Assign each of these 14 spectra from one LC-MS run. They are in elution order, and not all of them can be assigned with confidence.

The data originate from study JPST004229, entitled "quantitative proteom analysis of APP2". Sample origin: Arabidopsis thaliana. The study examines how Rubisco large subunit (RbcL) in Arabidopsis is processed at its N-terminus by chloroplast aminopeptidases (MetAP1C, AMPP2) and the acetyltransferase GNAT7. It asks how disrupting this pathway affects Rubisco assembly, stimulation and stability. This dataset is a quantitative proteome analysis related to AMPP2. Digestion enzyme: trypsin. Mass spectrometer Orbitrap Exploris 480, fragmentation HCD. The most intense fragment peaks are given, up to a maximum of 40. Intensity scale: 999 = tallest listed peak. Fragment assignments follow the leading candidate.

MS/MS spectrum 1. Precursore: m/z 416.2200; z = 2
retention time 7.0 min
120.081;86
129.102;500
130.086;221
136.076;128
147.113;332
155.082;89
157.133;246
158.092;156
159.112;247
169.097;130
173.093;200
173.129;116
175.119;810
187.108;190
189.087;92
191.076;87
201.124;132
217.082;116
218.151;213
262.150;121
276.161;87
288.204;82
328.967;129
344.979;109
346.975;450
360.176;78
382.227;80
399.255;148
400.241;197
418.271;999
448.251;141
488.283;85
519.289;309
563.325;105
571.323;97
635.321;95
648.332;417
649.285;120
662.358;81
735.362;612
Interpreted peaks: no assignments
Sequence: not identified

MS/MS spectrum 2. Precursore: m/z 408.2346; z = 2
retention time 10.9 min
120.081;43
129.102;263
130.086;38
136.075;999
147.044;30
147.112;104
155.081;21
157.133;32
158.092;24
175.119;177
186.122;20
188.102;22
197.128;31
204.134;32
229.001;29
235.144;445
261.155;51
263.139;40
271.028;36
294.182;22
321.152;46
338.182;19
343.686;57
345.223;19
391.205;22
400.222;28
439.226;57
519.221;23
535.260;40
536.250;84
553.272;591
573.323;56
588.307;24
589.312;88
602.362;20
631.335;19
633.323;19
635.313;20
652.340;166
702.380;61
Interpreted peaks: no assignments
Sequence: unidentified

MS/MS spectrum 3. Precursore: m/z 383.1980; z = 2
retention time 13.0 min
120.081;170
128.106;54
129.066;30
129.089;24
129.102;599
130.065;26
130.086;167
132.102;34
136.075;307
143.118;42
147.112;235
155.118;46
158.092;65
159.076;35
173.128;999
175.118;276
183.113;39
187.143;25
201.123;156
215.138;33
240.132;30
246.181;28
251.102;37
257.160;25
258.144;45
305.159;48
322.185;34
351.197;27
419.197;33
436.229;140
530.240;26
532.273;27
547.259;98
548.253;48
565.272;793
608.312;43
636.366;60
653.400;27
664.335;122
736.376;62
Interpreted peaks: no assignments
Sequence: none found

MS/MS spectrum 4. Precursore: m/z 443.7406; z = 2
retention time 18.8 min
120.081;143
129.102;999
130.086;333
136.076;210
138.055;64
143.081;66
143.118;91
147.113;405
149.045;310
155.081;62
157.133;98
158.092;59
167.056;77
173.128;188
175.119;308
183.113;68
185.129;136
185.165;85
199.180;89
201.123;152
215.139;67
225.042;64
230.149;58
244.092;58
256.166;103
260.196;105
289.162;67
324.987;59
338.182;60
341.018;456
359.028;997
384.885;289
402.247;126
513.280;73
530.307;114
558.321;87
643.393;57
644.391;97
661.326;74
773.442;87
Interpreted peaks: 175.119 [y1], 402.247 [y3], 530.307 [y4], 513.280 [y4-17], 289.162 [y2], 158.092 [y1-17], 244.092 [b2], 643.393 [y5]
Sequence: ENIQLNR, probability 60%; else NELQQVR, probability 25%
More than one peptide fits the precursor and some of the fragments.

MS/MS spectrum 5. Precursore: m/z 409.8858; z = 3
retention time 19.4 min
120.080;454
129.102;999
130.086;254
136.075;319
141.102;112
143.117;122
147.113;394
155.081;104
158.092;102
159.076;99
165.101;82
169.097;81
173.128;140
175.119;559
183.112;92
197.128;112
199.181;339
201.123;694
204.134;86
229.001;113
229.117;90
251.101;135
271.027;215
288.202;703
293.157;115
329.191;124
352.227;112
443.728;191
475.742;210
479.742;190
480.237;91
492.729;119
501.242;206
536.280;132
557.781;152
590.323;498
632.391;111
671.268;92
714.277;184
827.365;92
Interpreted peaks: no assignments
Sequence: unknown

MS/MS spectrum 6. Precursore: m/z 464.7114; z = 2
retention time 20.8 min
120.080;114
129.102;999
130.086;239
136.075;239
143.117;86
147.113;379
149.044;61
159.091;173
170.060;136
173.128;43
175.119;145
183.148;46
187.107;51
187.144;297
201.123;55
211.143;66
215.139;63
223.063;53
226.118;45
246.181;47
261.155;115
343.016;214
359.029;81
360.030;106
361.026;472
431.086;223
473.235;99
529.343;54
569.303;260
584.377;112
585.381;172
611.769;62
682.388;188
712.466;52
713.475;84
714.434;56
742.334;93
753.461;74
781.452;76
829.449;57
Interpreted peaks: 129.102 [y1-18], 147.113 [y1], 130.086 [y1-17], 159.091 [immonium W], 261.155 [y2], 473.235 [y4], 742.334 [y7]
Sequence: WPGDPDNK, probability 80%

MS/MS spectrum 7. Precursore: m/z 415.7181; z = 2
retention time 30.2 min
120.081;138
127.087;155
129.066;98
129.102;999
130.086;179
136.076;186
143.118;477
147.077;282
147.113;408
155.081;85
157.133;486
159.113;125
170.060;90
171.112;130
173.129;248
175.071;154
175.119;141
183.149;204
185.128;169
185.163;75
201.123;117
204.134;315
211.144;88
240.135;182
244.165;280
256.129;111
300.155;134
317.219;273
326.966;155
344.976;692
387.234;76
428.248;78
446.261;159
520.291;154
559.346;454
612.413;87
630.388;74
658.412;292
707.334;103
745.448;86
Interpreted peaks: no assignments
Sequence: not identified

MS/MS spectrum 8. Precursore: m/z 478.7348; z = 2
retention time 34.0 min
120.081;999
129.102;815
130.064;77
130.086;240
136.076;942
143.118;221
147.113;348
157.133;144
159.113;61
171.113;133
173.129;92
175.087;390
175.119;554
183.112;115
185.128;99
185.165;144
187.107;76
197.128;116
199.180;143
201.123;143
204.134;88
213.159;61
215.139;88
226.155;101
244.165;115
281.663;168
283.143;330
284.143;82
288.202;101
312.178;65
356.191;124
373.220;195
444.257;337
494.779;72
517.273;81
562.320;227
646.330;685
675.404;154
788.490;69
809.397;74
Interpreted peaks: no assignments
Sequence: unknown

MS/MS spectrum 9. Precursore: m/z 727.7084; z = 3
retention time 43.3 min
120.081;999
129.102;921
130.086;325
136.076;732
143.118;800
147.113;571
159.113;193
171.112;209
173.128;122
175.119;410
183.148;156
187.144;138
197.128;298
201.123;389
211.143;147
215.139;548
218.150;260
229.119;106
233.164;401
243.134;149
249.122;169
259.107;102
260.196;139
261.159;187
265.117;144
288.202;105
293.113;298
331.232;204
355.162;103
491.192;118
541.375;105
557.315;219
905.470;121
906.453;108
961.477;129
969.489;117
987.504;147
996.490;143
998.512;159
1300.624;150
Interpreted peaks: no assignments
Sequence: no confident match

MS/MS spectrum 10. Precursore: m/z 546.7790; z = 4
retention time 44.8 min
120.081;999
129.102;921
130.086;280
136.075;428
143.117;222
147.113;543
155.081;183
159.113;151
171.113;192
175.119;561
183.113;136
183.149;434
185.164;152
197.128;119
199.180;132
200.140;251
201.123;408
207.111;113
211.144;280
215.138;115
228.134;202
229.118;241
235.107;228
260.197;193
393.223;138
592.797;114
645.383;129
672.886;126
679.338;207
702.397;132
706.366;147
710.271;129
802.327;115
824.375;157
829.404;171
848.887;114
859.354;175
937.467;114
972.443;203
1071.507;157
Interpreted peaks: no assignments
Sequence: no peptide assigned

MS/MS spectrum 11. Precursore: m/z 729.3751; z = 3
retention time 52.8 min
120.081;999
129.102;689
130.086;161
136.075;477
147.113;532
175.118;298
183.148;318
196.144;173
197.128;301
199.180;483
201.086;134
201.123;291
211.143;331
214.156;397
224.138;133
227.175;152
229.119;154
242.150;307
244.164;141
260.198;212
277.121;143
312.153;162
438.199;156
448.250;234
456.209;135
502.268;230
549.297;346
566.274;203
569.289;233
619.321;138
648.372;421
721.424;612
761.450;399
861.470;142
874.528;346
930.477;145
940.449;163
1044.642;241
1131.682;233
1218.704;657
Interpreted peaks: no assignments
Sequence: none found

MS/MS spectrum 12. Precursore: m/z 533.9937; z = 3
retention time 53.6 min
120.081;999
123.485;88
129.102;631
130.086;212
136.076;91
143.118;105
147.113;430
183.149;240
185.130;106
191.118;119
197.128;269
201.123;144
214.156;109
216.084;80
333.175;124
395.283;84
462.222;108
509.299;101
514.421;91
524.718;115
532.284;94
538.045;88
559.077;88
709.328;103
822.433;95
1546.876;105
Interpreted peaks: no assignments
Sequence: unidentified

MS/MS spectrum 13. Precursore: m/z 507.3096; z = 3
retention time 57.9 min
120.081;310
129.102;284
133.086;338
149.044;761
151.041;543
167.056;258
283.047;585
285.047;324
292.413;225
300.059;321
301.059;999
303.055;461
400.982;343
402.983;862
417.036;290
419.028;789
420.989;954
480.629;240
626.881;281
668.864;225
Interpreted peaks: no assignments
Sequence: no reliable match

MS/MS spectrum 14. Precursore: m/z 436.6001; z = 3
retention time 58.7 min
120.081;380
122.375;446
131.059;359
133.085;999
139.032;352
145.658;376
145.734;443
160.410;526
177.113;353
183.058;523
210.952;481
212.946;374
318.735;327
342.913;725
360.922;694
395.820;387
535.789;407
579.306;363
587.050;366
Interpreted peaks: no assignments
Sequence: unidentified